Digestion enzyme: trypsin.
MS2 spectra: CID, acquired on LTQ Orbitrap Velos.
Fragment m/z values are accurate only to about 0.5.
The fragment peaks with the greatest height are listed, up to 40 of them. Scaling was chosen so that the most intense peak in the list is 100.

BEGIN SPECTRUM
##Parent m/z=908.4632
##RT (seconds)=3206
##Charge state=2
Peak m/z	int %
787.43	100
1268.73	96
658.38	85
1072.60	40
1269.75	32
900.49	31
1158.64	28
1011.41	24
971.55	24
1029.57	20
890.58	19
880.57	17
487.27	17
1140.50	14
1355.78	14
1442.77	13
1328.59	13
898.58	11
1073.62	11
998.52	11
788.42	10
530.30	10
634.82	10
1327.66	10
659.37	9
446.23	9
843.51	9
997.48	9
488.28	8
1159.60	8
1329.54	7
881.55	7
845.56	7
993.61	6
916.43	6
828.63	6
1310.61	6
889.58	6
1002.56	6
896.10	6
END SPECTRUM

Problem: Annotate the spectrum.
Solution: y4 (446.23); y6 +PD (658.38); y7 +E (787.43); y8 +I (900.49); y9 +A (971.55); y10 +T (1072.60); y12 +PV (1268.73); y12++ (634.82); y13 +S (1355.78); y14 +S (1442.77); b8 (845.56); b9 +A (916.43); b10 +I (1029.57); b11 +E (1158.64); b5-H2O (530.30); b11-H2O (1140.50); y6 isotope (659.37); y7 isotope (788.42); y10 isotope (1073.62); b11 isotope (1159.60); y12 isotope (1269.75)

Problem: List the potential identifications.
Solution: {"EIMSSPVTAIEPDASIR": 0.99}